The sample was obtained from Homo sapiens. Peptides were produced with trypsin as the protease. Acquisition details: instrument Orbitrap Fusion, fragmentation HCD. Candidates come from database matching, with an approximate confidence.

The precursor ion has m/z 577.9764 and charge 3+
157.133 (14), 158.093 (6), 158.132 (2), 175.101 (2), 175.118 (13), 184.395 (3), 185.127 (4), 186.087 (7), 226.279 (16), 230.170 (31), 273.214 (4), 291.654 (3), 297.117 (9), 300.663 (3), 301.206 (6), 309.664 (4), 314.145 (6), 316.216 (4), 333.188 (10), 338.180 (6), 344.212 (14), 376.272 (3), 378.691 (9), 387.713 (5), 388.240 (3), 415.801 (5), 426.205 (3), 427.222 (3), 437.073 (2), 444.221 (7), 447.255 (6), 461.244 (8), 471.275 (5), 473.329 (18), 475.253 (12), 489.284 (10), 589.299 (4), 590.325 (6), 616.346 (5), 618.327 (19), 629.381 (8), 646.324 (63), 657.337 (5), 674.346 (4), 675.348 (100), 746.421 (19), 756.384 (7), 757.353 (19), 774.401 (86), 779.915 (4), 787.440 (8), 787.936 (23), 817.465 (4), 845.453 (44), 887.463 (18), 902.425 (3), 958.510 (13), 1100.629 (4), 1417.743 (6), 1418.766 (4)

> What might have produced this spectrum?
[+229.1629]-ASTEGVAIQGQQGTR
Match probability: 99%

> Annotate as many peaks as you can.
157.133 → internal-AI-CO
158.093 → y1-NH3
175.118 → y1
185.127 → internal-AI
186.087 → internal-QG
230.170 → whole tag
273.214 → a1
301.206 → b1
314.145 → internal-QGQ
333.188 → y3
378.691 → y7-H2O 2+
388.240 → b2
444.221 → y4-NH3
461.244 → y4
471.275 → b3-H2O
489.284 → b3
589.299 → y5
618.327 → b4
646.324 → y6
657.337 → b5-H2O
675.348 → b5
757.353 → y7-NH3
845.453 → b7
887.463 → y8
958.510 → y9

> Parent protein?
Nuclear pore complex protein Nup205 (NUP205, Q92621), residues 70 to 84.

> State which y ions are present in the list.
y1, y3, y4, y5, y6, y8 and y9.